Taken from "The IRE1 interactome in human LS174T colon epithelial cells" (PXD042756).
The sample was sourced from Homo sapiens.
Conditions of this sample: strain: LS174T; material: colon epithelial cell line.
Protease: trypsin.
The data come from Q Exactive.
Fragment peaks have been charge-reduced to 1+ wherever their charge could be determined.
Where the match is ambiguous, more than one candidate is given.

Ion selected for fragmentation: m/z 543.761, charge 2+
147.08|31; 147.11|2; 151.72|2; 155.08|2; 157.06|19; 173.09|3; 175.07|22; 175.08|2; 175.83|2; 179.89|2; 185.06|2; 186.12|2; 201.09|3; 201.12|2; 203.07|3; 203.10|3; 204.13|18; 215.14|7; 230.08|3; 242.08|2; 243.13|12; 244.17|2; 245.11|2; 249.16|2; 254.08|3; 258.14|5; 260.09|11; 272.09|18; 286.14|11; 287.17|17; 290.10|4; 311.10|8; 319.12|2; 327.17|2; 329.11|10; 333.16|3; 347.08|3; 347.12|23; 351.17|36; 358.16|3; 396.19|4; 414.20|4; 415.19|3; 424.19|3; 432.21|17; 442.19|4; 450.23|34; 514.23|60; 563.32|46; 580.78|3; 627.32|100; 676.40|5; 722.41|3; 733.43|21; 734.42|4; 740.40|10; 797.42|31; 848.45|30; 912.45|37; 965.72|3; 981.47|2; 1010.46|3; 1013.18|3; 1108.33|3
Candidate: SSDGILYM(ox)GK (99%)
Mods: oxidation on M8
Formula: C46H75N11O17S
Calculated monoisotopic mass: 1085.5063 Da
Explained intensity: 82%
Cleavages seen: 8 of 9
Protein match: Serine/threonine-protein kinase/endoribonuclease IRE1 (ERN1, O75460)
Location: 111-120
Species: Homo sapiens
Neutral mass: 1085.507 Da
Annotated peaks:
ion	m/z
y(5)	627.32
y(4)	514.23
y(5)-CH4SO	563.32
y(8)	912.45
y(3)	351.17
y(4)-CH4SO	450.23
a(2)	147.08
y(7)	797.42
y(8)-CH4SO	848.45
b(4)	347.12
b(2)	175.07
b(2)-H2O	157.06
y(2)	204.13
b(3)-H2O	272.09
y(3)-CH4SO	287.17
DGI internal	286.14
SDG internal	260.09
y(6)	740.40
b(4)-H2O	329.11
YM(ox) internal	311.10
y(6)-CH4SO	676.40
b(5)-H2O	442.19
b(3)	290.10
y(3)-H2O	333.16
SD internal	203.07
y(9)-H2O	981.47
a(4)	319.12
y(1)	147.11
SDG-H2O internal	242.08
SD-H2O internal	185.06
y(2)-H2O	186.12